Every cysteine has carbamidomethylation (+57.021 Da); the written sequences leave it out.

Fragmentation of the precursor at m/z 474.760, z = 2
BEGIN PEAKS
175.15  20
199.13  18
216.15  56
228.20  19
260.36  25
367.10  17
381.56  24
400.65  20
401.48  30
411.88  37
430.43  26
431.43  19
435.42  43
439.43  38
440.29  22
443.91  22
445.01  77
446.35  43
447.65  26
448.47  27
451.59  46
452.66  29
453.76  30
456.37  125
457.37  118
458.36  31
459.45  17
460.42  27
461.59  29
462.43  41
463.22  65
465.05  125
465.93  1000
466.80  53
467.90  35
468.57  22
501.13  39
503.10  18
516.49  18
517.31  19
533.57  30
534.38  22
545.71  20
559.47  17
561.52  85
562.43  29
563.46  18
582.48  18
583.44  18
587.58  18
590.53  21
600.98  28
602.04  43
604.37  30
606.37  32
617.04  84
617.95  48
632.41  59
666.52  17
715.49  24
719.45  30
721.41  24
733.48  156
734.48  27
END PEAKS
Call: TNTWSVIK, probability 98%
Modified residues: none
Theoretical neutral mass: 947.5076 Da
Matched intensity: 41%
Backbone bonds with an ion: 4 of 7
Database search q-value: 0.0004
Measured neutral mass: 947.505 Da
Order taken from the database: T1-N2, S5-V6, I7-K8
Fragment matches:
b2: 216.15
y2: 260.36
y4: 446.35
prec-H2O++: 465.93
y5: 632.41
y6-H2O: 715.49
y6: 733.48
y6 M+1: 734.48

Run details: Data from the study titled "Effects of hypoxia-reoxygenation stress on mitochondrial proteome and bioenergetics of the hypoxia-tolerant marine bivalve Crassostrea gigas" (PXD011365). Sample origin: Magallana gigas. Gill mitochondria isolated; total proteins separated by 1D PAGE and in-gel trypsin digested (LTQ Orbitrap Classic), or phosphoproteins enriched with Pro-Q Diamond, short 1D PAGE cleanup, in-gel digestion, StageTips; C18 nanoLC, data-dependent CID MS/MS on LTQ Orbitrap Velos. Recorded for this sample: material: gill mitochondria; extract: phosphoprotein-enriched mitochondrial proteins. Protease: trypsin. Fragment tolerance: 0.5 m/z.